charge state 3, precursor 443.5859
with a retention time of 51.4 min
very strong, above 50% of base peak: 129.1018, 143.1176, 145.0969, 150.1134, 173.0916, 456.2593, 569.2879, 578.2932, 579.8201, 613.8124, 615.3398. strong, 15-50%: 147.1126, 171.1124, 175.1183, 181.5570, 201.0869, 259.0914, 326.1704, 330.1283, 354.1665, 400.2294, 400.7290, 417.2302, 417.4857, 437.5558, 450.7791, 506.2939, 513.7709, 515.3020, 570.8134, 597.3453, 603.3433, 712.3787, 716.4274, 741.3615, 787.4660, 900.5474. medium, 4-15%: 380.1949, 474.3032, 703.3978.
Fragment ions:
147.1126: y1
474.3032: y4
603.3433: y5
716.4274: y6
787.4660: y7
900.5474: y8
450.7791: y8++
515.3020: y9++
579.8201: y10++
615.3398: y11++
171.1124: b2
129.1018: y1-H2O
506.2939: y9-H2O++
570.8134: y10-H2O++
143.1176: a2
330.1283: int. AEE
What it could be: {"VAEELALEQAKK": "near certain"}
PTMs: none
Calculated monoisotopic mass: 1327.7347 Da
Precursor mass error: +0.9 ppm
Intensity explained: 41%
Protein: MICOS complex subunit Mic19 (Chchd3, Q9CRB9)
Residues: 66-77
Species: Mus musculus

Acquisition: Sample source (organism): Mus musculus. Immortalized mouse bone-marrow-derived macrophages were stimulated with hexa-acylated Kdo2-lipid A or tetra-acylated lipid IVa extracellularly, by transfection, or by Pam3CSK4 priming followed by transfection (non-canonical inflammasome stimulation), and profiled by label-free proteomics. These runs are a pilot comparing acyloxyacyl hydrolase (AOAH) knockout and wild-type macrophages under double stimulation with Kdo2-lipid A. Conditions of this sample: strain: immortalized bone-marrow-derived macrophages (iBMDM); material: cells; genotype: wild type; treatment: Pam3CSK4 priming then transfected Kdo2-lipid A (double stimulation); time: 6 h priming then 24 h transfection. The peptides come from proteins digested with trypsin. The spectra come from LTQ Orbitrap Elite, and fragmentation was by HCD.